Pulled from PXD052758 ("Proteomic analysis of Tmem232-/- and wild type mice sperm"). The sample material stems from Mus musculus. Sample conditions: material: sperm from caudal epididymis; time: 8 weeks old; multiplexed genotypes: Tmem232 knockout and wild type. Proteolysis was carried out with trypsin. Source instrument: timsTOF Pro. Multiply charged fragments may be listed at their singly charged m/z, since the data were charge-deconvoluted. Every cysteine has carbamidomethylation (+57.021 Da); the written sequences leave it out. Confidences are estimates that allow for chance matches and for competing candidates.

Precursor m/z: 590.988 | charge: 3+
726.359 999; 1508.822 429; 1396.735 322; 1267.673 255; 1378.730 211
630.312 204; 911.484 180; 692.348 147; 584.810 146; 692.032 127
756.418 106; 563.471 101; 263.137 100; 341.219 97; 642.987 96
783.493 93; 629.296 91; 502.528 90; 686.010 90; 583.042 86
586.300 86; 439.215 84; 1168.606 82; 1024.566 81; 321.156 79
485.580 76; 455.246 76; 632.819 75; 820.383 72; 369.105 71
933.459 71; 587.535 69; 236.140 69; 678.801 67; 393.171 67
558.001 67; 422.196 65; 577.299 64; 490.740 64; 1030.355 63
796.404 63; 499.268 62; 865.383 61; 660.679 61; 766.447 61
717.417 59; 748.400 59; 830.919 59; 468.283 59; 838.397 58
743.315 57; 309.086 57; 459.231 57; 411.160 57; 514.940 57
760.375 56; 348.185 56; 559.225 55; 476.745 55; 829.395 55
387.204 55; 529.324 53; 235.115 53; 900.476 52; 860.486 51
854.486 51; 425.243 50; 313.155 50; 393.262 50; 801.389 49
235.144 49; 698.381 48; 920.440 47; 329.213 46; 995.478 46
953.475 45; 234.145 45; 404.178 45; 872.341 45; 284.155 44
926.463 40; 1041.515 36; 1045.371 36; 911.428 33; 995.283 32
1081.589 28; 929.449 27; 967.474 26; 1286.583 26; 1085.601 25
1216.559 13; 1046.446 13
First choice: YVLQVSGLGKPPQCPK
Estimated probability: 0.99
Mods: only the fixed ones
Elemental formula: C80H131N21O22S
Monoisotopic mass: 1769.9498 Da
Share of listed intensity explained: 37%
Source protein: CRS4C-6 (AY761185, Q5ERI8)
Protein positions: 52-67
Precursor neutral mass: 1769.942 Da
Residues whose order the peaks leave open: Y1-V2, G9-K10, P12-K16
Explained peaks: y5 629.30, y6 +P 726.36, y8 +GK 911.48, y9 +L 1024.57, y10 +G 1081.59, y11 +S 1168.61, y11++ 584.81, y12 +V 1267.67, y13++ +Q 698.38, y14 +L 1508.82, b2 +YV 263.14, b8 860.49, y13-NH3 1378.73, b9-NH3 900.48, a2 235.14, int(VLQ) 341.22